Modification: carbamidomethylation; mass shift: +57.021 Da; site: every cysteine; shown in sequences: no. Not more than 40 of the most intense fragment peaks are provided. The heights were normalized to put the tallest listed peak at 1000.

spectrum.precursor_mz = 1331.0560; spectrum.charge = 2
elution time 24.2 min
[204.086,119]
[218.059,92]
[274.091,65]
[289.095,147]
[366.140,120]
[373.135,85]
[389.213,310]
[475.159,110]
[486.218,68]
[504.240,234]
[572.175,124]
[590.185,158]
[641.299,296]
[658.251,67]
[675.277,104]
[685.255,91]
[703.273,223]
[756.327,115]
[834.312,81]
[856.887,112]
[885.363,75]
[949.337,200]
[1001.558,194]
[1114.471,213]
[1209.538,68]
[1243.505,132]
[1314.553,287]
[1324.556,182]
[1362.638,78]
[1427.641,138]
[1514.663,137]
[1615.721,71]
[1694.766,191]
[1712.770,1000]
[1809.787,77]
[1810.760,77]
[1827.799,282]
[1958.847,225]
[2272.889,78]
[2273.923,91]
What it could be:
1. GCAADDIMDPTSLAETQEDHN(+0.98)GGQK (0.99)
Modifications: deamidation on N21; Elemental formula: C105H165N31O46S2; Monoisotopic mass: 2660.0966 Da; Precursor error: +0.3 ppm; Intensity explained: 84%; Cleavages seen: 18 of 24; From protein: Integrin beta-2 (ITGB2, P05107); Taxon: Homo sapiens; Order not shown by the fragments: G1-C2, A4-D5, T16-Q17, G22-K25
Annotated peaks: 218.059 [b2]; 289.095 [b3]; 373.135 [QED internal]; 389.213 [y4]; 475.159 [b5]; 504.240 [y5]; 572.175 [b6-18]; 590.185 [b6]; 641.299 [y6]; 675.277 [a7]; 685.255 [b7-18]; 703.273 [b7]; 756.327 [y7]; 834.312 [b8]; 856.887 [y16^2+]; 885.363 [y8]; 949.337 [b9]; 1114.471 [y10]; 1243.505 [y11]; 1314.553 [y12]; 1427.641 [y13]; 1514.663 [y14]; 1615.721 [y15]; 1694.766 [y16-18]; 1712.770 [y16]; 1809.787 [y17-18]; 1810.760 [y17-17]; 1827.799 [y17]; 1958.847 [y18]; 2272.889 [b21]

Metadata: The sample was obtained from Homo sapiens. Extracellular vesicles isolated from macrophage culture supernatants, digested and analysed by LC-MS/MS on a Q Exactive. Conditions of this sample: material: extracellular vesicles from monocyte-derived macrophages. The proteins had been digested by trypsin. Method used for fragmentation: HCD.